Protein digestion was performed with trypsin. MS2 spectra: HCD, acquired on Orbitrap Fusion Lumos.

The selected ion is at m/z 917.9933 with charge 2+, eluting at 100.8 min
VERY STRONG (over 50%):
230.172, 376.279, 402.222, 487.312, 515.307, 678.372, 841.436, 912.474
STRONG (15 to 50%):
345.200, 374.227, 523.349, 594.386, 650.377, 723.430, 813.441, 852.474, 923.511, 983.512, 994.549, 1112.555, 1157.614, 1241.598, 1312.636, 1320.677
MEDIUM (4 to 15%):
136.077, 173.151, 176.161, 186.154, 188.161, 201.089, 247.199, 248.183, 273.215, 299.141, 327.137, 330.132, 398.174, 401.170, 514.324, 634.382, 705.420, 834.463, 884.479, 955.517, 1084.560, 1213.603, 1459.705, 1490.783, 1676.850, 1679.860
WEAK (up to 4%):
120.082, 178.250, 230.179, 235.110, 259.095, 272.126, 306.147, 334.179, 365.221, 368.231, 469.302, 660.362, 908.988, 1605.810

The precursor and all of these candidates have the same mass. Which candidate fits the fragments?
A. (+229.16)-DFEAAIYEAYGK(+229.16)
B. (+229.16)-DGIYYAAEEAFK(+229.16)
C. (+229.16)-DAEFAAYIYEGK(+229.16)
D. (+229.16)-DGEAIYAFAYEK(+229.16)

Candidate B, (+229.16)-DGIYYAAEEAFK(+229.16). Matched b and y fragment ions: 4 for A, 21 for B, 4 for C and 5 for D.

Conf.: 99%
Fragment assignments: immonium F at 120.082, immonium Y at 136.077, internal-AE at 201.089, intact tag at 230.172, internal-YA at 235.110, internal-EE at 259.095, internal-AAE at 272.126, internal-YY-CO at 299.141, internal-YAA at 306.147, internal-YY at 327.137, internal-AEE at 330.132, internal-GIY at 334.179, b1 at 345.200, a2 at 374.227, y1 at 376.279, internal-YYA at 398.174, internal-AAEE at 401.170, b2 at 402.222, a3 at 487.312, b3 at 515.307, y2 at 523.349, y3 at 594.386, a4 at 650.377, b4-H2O at 660.362, b4 at 678.372, y4-H2O at 705.420, y4 at 723.430, a5 at 813.441, y5-H2O at 834.463, b5 at 841.436, y5 at 852.474, a6 at 884.479, p-H2O++ at 908.988, b6 at 912.474, y6 at 923.511, a7 at 955.517, b7 at 983.512, y7 at 994.549, a8 at 1084.560, b8 at 1112.555, y8 at 1157.614, a9 at 1213.603, b9 at 1241.598, b10 at 1312.636, y9 at 1320.677, b11 at 1459.705, y11 at 1490.783